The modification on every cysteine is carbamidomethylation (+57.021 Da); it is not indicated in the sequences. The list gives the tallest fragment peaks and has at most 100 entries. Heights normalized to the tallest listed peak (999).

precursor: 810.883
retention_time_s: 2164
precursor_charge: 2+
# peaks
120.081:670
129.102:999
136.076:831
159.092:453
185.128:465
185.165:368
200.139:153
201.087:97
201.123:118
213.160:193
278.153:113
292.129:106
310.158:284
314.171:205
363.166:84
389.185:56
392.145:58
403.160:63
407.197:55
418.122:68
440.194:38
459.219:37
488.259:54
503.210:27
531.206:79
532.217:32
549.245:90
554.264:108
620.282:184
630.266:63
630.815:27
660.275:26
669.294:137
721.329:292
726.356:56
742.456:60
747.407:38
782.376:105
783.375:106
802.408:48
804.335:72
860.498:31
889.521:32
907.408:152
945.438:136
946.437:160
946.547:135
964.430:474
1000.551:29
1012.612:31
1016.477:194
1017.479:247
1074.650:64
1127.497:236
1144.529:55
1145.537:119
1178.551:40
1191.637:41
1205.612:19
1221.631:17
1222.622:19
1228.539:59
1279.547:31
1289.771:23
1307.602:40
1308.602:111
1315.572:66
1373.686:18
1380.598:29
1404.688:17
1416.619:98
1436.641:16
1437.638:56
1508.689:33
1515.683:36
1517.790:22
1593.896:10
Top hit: LAEYQAYIDFEMK, 99%
Modifications: none
Calculated monoisotopic mass: 1619.7541 Da
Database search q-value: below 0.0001
From protein: Spliceosome associated factor 3, U4/U6 recycling protein (SART3, Q15020)
Residues: 310-322
Taxon: Homo sapiens
Order not shown by the fragments: L1-A2, M12-K13
What each peak is: 278.15 [y2 +MK] | 407.20 [y3 +E] | 554.26 [y4 +F] | 669.29 [y5 +D] | 782.38 [y6 +I] | 945.44 [y7 +Y] | 1016.48 [y8 +A] | 1144.53 [y9 +Q] | 1307.60 [y10 +Y] | 1436.64 [y11 +E] | 185.13 [b2 +LA] | 314.17 [b3 +E] | 129.10 [y1-18] | 389.19 [y3-18] | 459.22 [b4-18] | 363.17 [internal YQA] | 392.15 [internal DFE] | 120.08 [Imm-F] | 136.08 [Imm-Y] | 783.38 [y6+i] | 946.44 [y7+i] | 1017.48 [y8+i]

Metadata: The sample comes from Homo sapiens. Digestion was done with trypsin. Fragmentation mode: HCD.